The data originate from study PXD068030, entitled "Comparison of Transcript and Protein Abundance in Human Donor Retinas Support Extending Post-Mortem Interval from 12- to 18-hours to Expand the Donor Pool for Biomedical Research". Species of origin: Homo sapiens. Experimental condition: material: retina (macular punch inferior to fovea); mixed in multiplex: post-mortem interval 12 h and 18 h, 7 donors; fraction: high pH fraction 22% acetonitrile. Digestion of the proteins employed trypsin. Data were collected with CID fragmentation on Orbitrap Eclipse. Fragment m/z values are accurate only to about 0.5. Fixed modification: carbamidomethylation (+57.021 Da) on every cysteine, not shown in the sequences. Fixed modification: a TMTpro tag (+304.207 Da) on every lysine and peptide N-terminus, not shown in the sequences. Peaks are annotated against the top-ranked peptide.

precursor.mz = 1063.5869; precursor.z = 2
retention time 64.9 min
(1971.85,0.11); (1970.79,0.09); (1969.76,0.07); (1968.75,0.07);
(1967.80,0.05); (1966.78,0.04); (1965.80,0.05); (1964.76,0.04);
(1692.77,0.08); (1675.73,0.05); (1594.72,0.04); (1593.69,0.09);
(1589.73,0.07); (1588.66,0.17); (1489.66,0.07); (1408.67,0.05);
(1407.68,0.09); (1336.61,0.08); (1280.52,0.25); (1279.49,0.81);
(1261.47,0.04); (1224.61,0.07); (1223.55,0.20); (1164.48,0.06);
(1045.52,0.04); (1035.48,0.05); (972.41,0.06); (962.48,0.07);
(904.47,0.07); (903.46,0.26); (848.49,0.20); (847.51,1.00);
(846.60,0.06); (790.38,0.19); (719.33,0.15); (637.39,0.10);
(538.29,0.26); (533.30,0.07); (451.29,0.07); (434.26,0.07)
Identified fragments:
y(1)+ +K 451.29
y(2)+ +S 538.29
y(3)+ +V 637.39
y(5)+ +PL 847.51
y(6)+ +D 962.48
y(8)+ +CT 1223.55
y(9)+ +I 1336.61
y(10)+ +A 1407.68
y(12)+ +GE 1593.69
y(13)+ +V 1692.77
b(2)+ +EV 533.30
b(4)+ +GE 719.33
b(5)+ +A 790.38
b(6)+ +I 903.46
b(8)+ +CT 1164.48
b(9)+ +D 1279.49
b(11)+ +PL 1489.66
b(12)+ +V 1588.66
b(13)+ +S 1675.73
b(9)-H2O+ 1261.47
a(7)+ 1035.48
y(5)+ isotope 848.49
b(6)+ isotope 904.47
y(8)+ isotope 1224.61
b(9)+ isotope 1280.52
y(10)+ isotope 1408.67
b(12)+ isotope 1589.73
y(12)+ isotope 1594.72
Match: EVGEAICTDPLVSK
Confidence: 99%
Next best: none close
Modified residues: only the fixed ones
Formula: C80[13C]14H158N18[15N]4O30S
Precursor mass error: +0.3 ppm
Intensity explained: 86%
Bonds covered: 10 of 13
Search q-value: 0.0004
Organism: Homo sapiens
Observed mass: 2125.159 Da
Order not fixed by the main ion series: G3-E4, C7-T8, P10-L11